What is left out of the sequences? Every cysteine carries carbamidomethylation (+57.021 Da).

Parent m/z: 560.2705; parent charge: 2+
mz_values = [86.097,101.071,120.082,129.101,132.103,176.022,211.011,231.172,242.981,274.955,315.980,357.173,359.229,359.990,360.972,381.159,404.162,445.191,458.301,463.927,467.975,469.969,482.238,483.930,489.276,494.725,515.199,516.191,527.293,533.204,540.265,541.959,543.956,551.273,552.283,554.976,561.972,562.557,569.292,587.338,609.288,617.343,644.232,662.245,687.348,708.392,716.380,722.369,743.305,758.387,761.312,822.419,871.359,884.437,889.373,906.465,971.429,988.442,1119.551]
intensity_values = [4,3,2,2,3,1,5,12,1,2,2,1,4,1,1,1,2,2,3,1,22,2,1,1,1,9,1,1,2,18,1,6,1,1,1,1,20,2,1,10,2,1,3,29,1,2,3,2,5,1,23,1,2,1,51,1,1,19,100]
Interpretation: GM(+15.99)QAEEVQVI
How sure: 99%
Mods: oxidation on M2
Formula: C46H78N12O18S
Precursor mass error: -1.2 ppm
Explained intensity: 49%
Bond coverage: 6 of 9
Assignments:
  86.097 Imm-L/I
  101.071 Imm-Q
  132.103 y1
  231.172 y2
  359.229 y3
  404.162 b4
  458.301 y4
  515.199 b5-H2O
  533.204 b5
  551.273 p-H2O^2+
  587.338 y5
  644.232 b6-H2O
  662.245 b6
  716.380 y6
  743.305 b7-H2O
  761.312 b7
  871.359 b8-H2O
  889.373 b8
  971.429 b9-NH3
  988.442 b9

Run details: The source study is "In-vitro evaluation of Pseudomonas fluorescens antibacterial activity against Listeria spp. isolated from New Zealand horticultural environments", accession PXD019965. Source organism: Pseudomonas fluorescens. Sample details: material: cells; medium: BHI broth; time: 24 h growth; extract: whole-cell lysate, tryptic digest. Proteins were digested with trypsin. Instrument for these spectra: TripleTOF 6600.